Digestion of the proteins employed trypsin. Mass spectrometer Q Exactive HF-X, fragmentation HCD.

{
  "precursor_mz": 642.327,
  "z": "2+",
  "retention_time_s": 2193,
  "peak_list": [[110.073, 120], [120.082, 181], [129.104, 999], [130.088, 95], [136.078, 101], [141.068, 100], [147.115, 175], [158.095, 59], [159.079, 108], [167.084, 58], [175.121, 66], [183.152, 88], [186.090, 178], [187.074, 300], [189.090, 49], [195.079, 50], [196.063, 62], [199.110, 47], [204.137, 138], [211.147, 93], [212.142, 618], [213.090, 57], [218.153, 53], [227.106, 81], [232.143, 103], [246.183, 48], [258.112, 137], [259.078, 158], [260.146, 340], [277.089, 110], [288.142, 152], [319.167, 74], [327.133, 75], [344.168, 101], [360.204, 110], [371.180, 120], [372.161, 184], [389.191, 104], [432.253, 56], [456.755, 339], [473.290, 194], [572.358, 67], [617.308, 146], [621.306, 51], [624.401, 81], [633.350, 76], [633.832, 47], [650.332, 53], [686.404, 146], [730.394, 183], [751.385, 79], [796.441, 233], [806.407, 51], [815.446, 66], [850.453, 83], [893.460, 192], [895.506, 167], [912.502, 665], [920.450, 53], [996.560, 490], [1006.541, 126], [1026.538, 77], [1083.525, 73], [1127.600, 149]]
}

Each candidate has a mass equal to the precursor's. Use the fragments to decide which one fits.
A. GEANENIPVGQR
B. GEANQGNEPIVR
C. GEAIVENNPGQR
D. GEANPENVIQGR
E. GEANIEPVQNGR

Answer: D
Count the b and y ions that match: 7 for A, 6 for B, 5 for C, 12 for D and 7 for E.

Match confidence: 99%
Peaks accounted for: y(1)-NH3 158.095 | a(2) 159.079 | y(1) 175.121 | b(2) 187.074 | y(2) 232.143 | b(3) 258.112 | y(3) 360.204 | b(4) 372.161 | y(8)^2 456.755 | y(4) 473.290 | y(5) 572.358 | y(6) 686.404 | y(7) 815.446 | y(8) 912.502 | y(9) 1026.538